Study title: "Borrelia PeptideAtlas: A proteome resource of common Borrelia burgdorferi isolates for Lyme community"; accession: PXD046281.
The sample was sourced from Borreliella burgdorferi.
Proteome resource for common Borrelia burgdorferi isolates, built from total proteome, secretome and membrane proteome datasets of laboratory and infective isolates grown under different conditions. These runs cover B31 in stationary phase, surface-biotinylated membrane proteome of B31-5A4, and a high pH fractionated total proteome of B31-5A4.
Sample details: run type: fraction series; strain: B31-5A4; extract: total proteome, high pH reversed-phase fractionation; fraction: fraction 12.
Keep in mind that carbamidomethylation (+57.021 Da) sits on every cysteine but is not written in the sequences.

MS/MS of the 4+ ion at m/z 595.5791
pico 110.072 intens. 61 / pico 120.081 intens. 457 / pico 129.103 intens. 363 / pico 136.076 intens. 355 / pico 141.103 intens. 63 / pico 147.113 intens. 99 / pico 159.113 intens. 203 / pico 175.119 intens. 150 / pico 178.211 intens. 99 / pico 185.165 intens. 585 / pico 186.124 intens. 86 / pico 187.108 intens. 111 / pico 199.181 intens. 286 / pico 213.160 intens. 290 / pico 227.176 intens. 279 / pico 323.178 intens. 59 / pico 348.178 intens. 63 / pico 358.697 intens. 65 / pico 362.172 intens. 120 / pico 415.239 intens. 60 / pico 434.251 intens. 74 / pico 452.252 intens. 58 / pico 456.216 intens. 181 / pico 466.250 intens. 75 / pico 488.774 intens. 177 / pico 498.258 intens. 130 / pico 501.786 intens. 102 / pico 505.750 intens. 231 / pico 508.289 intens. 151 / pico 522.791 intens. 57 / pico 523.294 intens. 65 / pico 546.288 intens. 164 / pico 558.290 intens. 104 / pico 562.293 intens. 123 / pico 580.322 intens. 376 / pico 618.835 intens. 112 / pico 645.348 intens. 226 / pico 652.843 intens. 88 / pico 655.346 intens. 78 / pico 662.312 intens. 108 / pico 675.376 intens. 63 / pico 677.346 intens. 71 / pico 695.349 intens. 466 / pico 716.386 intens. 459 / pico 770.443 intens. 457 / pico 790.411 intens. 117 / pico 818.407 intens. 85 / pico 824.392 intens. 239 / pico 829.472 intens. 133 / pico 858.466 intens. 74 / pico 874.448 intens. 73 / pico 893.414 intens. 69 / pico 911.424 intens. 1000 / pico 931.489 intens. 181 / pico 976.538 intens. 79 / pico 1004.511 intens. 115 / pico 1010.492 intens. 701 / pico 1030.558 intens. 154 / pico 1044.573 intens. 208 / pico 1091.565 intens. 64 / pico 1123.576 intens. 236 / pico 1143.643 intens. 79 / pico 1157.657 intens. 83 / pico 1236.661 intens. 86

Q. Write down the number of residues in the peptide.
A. It contains 21 residues.

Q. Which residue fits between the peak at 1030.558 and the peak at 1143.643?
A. Here the gap is 113.085, a match for leucine or isoleucine (L/I) with its residue mass of 113.084.

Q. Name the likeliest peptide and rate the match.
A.
1. VLSVKENPYLLIVSEN(deam)GYGKR, 0.99

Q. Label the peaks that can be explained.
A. y8 (911.424), y9 (1010.492), a2 (185.165), y6 (695.349), b7 (770.443), y5 (580.322), immonium Y (136.076), b2 (213.160), internal-LL-28 (199.181), internal-LL (227.176), y7 (824.392), y10 (1123.576), y9^2 (505.750), internal-SV-28 (159.113), y8^2 (456.216), b9 (1030.558), y1 (175.119), y10^2 (562.293), y11^2 (618.835), internal-SV (187.108), y11 (1236.661), internal-GK (186.124), b10 (1143.643), b8^2 (434.251), y8-18 (893.414), y6^2 (348.178), y12^2 (675.376)

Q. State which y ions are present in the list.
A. y1, y5, y6, y7, y8, y9, y10, y11 and y12.

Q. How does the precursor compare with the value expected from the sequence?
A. That is an error of +1.1 ppm, since the calculated m/z is 595.5784.

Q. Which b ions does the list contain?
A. b2, b7, b8, b9 and b10.

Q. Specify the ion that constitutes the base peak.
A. m/z 911.424: y8, the last 8 residues (SENGYGKR), charge 1+.